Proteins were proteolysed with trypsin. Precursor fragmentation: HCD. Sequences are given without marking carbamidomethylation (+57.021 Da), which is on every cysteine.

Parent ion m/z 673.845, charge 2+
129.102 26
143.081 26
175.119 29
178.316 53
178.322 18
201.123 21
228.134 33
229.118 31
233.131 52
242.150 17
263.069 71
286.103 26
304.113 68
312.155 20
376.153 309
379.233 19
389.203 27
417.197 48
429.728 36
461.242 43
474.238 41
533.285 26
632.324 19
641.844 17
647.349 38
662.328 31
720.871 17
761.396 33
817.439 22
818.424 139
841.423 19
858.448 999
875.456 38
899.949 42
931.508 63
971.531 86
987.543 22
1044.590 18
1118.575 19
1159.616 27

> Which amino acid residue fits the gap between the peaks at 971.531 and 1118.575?
The gap is 147.044, which matches methionine (M) with oxidation, residue mass 147.035.

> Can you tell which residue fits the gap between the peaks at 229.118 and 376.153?
A gap of 147.035 fits methionine (M) with oxidation, residue mass 147.035.

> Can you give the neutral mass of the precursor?
Using (m/z − 1.00728) × 2, the mass is 1345.675 Da.

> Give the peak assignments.
175.119 y1 +R
533.285 y4 +CVV
662.328 y5 +E
761.396 y6 +V
858.448 y7 +P
429.728 y7²⁺
971.531 y8 +I
1118.575 y9 +M[Oxidation]
229.118 b2 +LD
376.153 b3 +M[Oxidation]
841.423 y7-NH3
312.155 b3-CH4SO
201.123 a2
641.844 prec-CH4SO²⁺
263.069 internal DM[Oxidation]

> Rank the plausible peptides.
- LDM[Oxidation]IPVECVVR (0.99)

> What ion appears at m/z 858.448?
The ion at m/z 858.448 is y7, corresponding to the last 7 residues (PVECVVR), charge 1+.

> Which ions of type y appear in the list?
y1, y4, y5, y6, y7, y8 and y9.